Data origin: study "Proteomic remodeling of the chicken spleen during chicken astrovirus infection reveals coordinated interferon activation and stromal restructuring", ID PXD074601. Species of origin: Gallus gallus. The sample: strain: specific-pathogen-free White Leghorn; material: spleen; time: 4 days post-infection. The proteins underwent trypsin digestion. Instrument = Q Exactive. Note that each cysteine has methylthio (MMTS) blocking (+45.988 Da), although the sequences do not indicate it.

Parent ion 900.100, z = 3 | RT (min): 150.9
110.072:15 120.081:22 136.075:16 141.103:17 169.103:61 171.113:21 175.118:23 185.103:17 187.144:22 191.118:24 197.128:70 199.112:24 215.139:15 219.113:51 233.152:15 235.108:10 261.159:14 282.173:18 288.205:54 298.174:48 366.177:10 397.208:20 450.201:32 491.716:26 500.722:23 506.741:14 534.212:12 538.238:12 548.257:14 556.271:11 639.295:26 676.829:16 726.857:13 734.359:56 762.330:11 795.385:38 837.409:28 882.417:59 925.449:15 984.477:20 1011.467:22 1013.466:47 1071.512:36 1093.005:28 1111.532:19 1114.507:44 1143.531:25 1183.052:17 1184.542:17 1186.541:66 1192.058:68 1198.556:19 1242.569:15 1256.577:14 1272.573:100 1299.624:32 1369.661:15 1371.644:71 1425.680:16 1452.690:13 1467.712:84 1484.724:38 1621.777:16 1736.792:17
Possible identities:
#1 LTTPTYGDLN(+0.98)HLVSATMSGVTTCLR (prob. 95%)
Chemical formula: C114H188N30O39S3
Share of listed intensity explained: 55%
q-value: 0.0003
Measured neutral mass: 2697.278 Da
Marked peaks: 175.118 is y1, 288.205 is y2, 538.238 is y4, 639.295 is y5, 795.385 is y7, 882.417 is y8, 1013.466 is y9, 1114.507 is y10, 1272.573 is y12, 1371.644 is y13, 1484.724 is y14, 1621.777 is y15, 1736.792 is y16, 925.449 is y17 2+, 1011.467 is y19 2+, 1093.005 is y20 2+, 1143.531 is y21 2+, 1192.058 is y22 2+, 1242.569 is y23 2+, 215.139 is b2, 1467.712 is y14-NH3, 1183.052 is y22-H2O 2+, 197.128 is b2-H2O, 298.174 is b3-H2O, 187.144 is a2, 366.177 is LN(+0.98)H internal, 110.072 is imm H, 136.075 is imm Y